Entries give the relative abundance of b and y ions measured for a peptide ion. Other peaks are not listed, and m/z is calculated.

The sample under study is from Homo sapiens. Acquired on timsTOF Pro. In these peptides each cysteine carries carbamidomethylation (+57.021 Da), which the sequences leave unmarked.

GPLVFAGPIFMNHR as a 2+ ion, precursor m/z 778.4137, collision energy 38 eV
```text
268.1656:1.000 b3
426.2208:0.827 y3
514.3024:0.629 b5
585.3395:0.136 b6
914.4665:0.580 y7
971.4880:0.642 y8
1042.5251:0.247 y9
1189.5935:0.469 y10
1288.6619:0.284 y11
```

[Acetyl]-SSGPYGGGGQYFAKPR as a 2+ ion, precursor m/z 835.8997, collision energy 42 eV
```text
272.1717:1.000 y2
274.1034:0.467 b3
371.1561:0.238 b4
400.2667:0.484 y3
471.3038:0.565 y4
534.2195:0.328 b5
591.2409:0.221 b6
618.3722:0.369 y5
648.2624:0.090 b7
762.3053:0.082 b9
781.4355:0.385 y6
890.3639:0.082 b10
909.4941:0.303 y7
966.5156:0.377 y8
1023.5370:0.344 y9
1053.4272:0.582 b11
1080.5585:0.180 y10
1137.5800:0.320 y11
1200.4956:0.197 b12
1300.6433:0.213 y12
1397.6960:0.205 y13
```

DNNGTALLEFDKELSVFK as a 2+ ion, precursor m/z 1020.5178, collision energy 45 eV
```text
294.1812:0.404 y2
401.1415:0.490 b4
480.2816:0.202 y4
502.1892:0.298 b5
573.2263:1.000 b6
593.3657:0.519 y5
686.3104:0.144 b7
722.4083:0.375 y6
799.3945:0.212 b8
850.5033:0.336 y7
928.4371:0.365 b9
965.5302:0.548 y8
1112.5986:0.106 y9
1318.6273:0.336 b12
1354.7253:0.346 y11
```

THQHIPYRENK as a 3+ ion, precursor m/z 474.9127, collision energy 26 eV
```text
239.1139:0.136 b2
261.1557:0.271 y2
367.1725:0.691 b3
504.2314:0.679 b4
546.2994:0.926 y4
617.3154:1.000 b5
709.3628:0.519 y5
806.4155:0.593 y6
```

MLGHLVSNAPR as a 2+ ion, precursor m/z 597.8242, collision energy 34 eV
```text
272.1717:0.156 y2
302.1533:0.219 b3
343.2088:0.103 y3
439.2122:0.317 b4
457.2518:0.181 y4
544.2838:0.494 y5
552.2963:0.397 b5
643.3522:1.000 y6
651.3647:0.175 b6
738.3967:0.067 b7
756.4363:0.292 y7
893.4952:0.125 y8
923.4767:0.111 b9
950.5167:0.161 y9
```

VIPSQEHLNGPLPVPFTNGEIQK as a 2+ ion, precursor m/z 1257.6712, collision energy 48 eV
```text
388.2554:0.213 y3
574.3195:0.468 y5
654.3457:0.468 b6
904.4887:0.255 b8
1018.5316:0.468 b9
1033.5312:1.000 y9
1229.6525:0.447 y11
1285.6899:0.213 b12
1481.8110:0.213 b14
```

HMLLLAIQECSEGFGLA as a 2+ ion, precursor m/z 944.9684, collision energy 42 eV
```text
382.1907:0.648 b3
407.2289:0.352 y4
495.2748:0.253 b4
608.3589:0.121 b5
679.3960:1.000 b6
680.3250:0.417 y7
792.4800:0.275 b7
920.5386:0.417 b8
1049.5812:0.297 b9
1209.6118:0.505 b10
1210.5409:0.517 y11
```

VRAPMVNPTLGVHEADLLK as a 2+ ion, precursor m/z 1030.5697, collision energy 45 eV
```text
327.2139:0.731 b3
373.2809:1.000 y3
488.3079:0.795 y4
559.3450:0.615 y5
688.3876:0.667 y6
768.4185:0.179 b7
825.4465:0.474 y7
966.5189:0.590 b9
1235.6929:0.128 b12
```

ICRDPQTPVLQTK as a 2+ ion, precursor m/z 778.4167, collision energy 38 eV
```text
248.1605:1.000 y2
376.2191:0.423 y3
430.2231:0.535 b3
489.3031:0.387 y4
545.2501:0.296 b4
685.4243:0.528 y6
770.3614:0.085 b6
786.4720:0.387 y7
871.4091:0.268 b7
968.4619:0.500 b8
1011.5833:0.169 y9
1067.5303:0.282 b9
1180.6143:0.169 b10
1308.6729:0.099 b11
```

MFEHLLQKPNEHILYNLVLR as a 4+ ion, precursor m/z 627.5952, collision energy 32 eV
```text
387.2714:0.758 y3
408.1588:0.333 b3
450.2258:0.252 b7++
500.3555:0.727 y4
514.2733:0.242 b8++
545.2177:1.000 b4
570.8480:0.596 y9++
614.3984:0.586 y5
658.3018:0.657 b5
684.3425:0.202 b11++
740.9172:0.515 y12++
752.8719:0.879 b12++
771.3858:0.707 b6
777.4617:0.586 y6
809.4139:0.384 b13++
865.9560:0.404 b14++
868.9940:0.444 y14++
890.5458:0.394 y7
899.4444:0.333 b7
925.5359:0.687 y15++
982.0780:0.414 y16++
1003.6299:0.475 y8
1004.5091:0.545 b16++
```

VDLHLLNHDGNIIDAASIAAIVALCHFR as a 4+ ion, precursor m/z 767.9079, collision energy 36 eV
```text
322.1874:0.227 y2
402.2027:0.219 y6++
451.7369:0.113 y7++
459.2463:0.281 y3
465.2456:0.244 b4
471.7614:0.210 b8++
508.2789:0.580 y8++
529.2749:0.168 b9++
543.7975:0.273 y9++
557.7856:0.227 b10++
578.3297:0.420 b5
579.3160:0.231 y10++
614.8071:1.000 b11++
619.2769:0.420 y4
635.8581:0.109 y11++
671.3491:0.290 b12++
679.3741:0.298 y12++
691.4138:0.088 b6
714.8926:0.097 y13++
727.8912:0.172 b13++
732.3610:0.298 y5
750.4112:0.252 y14++
785.4046:0.500 b14++
803.3981:0.777 y6
805.4567:0.046 b7
807.9247:0.449 y15++
820.9232:0.420 b15++
856.4418:0.092 b16++
864.4667:0.101 y16++
899.9578:0.647 b17++
902.4665:0.445 y7
921.0087:0.139 y17++
942.5156:0.235 b8
956.4998:0.109 b18++
992.0184:0.113 b19++
1006.5410:0.168 y19++
1015.5506:0.340 y8
1027.5369:0.198 b20++
1084.0790:0.189 b21++
1086.5876:0.248 y9
1133.6132:0.147 b22++
1157.6248:0.177 y10
1228.6069:0.092 b11
1341.6909:0.151 b12
```